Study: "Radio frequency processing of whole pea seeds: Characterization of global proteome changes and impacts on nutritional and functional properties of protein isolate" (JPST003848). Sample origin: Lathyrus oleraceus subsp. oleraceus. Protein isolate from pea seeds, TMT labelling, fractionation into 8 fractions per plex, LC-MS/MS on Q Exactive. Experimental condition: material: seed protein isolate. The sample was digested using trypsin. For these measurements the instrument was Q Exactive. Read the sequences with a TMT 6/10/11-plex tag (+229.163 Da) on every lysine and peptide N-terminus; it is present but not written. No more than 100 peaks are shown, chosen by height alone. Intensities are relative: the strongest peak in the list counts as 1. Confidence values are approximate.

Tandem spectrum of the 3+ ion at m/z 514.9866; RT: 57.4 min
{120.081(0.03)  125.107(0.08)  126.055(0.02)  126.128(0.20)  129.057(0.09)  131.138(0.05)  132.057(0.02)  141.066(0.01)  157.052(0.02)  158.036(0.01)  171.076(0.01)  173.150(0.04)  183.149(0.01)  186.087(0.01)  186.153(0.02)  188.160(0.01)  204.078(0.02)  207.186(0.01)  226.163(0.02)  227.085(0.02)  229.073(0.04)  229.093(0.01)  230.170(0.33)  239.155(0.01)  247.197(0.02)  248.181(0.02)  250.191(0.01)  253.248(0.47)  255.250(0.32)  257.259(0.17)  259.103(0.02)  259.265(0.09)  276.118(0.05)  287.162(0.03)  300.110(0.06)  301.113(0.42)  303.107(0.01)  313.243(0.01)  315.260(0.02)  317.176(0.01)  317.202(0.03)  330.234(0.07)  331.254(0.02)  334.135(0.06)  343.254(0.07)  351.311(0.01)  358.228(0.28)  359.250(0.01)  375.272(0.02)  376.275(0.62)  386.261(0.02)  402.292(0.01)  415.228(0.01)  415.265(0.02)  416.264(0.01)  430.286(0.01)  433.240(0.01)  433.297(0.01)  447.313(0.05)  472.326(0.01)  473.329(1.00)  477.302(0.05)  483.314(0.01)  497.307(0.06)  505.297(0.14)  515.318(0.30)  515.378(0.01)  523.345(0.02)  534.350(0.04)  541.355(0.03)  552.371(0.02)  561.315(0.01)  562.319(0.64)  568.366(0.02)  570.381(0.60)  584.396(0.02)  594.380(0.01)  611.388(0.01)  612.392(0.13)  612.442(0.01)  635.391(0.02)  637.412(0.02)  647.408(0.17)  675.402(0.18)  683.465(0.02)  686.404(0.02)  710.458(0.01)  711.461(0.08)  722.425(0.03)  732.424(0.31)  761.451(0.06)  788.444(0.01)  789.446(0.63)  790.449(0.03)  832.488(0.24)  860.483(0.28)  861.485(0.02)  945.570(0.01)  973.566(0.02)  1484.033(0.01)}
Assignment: QFGIGGALPPK
Certainty: almost certain
Close rivals: none found
Molecular formula: C67[13C]8H121N15[15N]2O17; Matched intensity: 64%; Observed mass: 1541.938 Da; Residues whose order the peaks leave open: none
What each peak is:
473.329 → y2
562.319 → b3
789.446 → b6
376.275 → y1
570.381 → y3
230.170 → cleaved tag
732.424 → b5
860.483 → b7
358.228 → b1
832.488 → a7
126.128 → tag reporter
675.402 → b4
647.408 → a4
505.297 → b2
330.234 → a1
761.451 → a6
131.138 → tag reporter
477.302 → a2
120.081 → F immonium
790.449 → b6 M+1
973.566 → b8
683.465 → y4
861.485 → b7 M+1
552.371 → y3-H2O
945.570 → a8
359.250 → y1-NH3
186.087 → GGA internal